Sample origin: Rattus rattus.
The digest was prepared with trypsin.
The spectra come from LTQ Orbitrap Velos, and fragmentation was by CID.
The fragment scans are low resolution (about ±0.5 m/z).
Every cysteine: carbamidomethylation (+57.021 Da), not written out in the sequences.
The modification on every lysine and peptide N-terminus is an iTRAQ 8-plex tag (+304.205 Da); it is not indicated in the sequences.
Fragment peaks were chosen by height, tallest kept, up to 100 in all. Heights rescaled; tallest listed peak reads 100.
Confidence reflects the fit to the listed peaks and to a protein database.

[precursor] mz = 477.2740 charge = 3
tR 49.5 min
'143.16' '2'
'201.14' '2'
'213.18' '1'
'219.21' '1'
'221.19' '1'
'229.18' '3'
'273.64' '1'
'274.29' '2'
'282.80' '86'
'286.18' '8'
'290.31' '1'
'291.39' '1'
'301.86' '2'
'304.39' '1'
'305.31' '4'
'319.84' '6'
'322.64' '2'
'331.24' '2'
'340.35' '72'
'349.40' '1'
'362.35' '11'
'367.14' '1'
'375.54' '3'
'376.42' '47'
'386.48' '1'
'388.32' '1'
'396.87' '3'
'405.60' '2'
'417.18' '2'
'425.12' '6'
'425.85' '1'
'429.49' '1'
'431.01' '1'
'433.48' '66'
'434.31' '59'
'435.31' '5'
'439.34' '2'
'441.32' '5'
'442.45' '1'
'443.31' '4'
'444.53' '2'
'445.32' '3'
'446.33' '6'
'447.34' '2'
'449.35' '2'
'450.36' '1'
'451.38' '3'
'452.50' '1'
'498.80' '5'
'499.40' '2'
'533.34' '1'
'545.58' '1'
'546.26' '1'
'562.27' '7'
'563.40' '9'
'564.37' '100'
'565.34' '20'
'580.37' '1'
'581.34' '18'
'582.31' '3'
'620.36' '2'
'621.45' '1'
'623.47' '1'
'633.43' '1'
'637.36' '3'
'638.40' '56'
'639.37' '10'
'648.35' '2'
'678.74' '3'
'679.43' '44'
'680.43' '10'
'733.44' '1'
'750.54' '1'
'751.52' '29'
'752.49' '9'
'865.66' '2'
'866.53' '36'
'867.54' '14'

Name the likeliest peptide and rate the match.
EFGIDP(ox)K
ID confidence: 90%

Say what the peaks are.
ion	m/z
y2	564.37
y2^2	282.80
y3^2	340.35
b5^2 or y1-H2O	433.48
b3	638.40
b4^2	376.42
y3	679.43
b5	866.53
b4	751.52
y2 13C	565.34
b2	581.34
b5 13C	867.54
b3 13C	639.37
y3 13C	680.43
b4 13C	752.49
b2-H2O	563.40
y6^2	498.80
y4^2	396.87
y1	451.38
b2 13C	582.31
b3-H2O	620.36
b3-H2O 13C	621.45
y1 13C	452.50

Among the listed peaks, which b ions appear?
b2, b3, b4 and b5.